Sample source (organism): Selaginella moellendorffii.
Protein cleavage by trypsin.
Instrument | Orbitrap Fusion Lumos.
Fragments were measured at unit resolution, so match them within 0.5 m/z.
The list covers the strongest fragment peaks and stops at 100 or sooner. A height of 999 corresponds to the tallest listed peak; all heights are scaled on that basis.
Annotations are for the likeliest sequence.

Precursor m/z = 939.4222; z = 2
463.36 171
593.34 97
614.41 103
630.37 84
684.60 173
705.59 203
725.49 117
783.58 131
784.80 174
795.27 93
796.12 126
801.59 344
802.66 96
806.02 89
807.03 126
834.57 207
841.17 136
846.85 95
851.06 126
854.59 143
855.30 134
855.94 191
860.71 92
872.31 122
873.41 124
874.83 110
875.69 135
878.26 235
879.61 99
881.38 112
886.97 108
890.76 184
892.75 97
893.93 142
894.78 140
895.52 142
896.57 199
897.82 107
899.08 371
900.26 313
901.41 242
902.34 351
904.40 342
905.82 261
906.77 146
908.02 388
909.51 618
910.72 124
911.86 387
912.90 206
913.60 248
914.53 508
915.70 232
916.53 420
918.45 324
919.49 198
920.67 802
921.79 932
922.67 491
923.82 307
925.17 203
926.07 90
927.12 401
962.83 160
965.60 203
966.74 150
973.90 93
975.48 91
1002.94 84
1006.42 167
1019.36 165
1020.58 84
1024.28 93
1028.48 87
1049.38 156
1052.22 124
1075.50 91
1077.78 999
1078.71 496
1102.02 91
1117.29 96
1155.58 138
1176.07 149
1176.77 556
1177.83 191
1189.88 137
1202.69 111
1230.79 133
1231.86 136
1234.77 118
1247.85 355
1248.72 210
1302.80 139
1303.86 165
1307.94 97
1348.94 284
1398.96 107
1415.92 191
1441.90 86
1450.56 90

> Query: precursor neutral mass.
Neutral mass = 2 × (m/z − 1.00728) = 1876.830 Da.

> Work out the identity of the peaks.
463.36 is y4, 705.59 is y6, 834.57 is y7, 962.83 is y8, 1077.78 is y9, 1176.77 is y10, 1247.85 is y11, 1348.94 is y12, 860.71 is y15(2+), 904.40 is y16(2+), 801.59 is b8, 916.53 is b9, 1302.80 is b12, 1415.92 is b13, 614.41 is b6-NH3, 684.60 is b7-H2O, 783.58 is b8-H2O, 802.66 is b8 13C, 1078.71 is y9 13C, 1177.83 is y10 13C, 1248.72 is y11 13C

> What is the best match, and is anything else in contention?
ASENQTAVDQEELSDNK, 99%

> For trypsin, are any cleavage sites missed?
No site was missed.

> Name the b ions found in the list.
b8, b9, b12 and b13.

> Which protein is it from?
PGR5-like protein 1A, chloroplastic (SELMODRAFT_232511, D8RWF0), residues 51 to 67.

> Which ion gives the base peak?
Ion: y9. m/z: 1077.78. Corresponds to the last 9 residues (DQEELSDNK), charge 1+.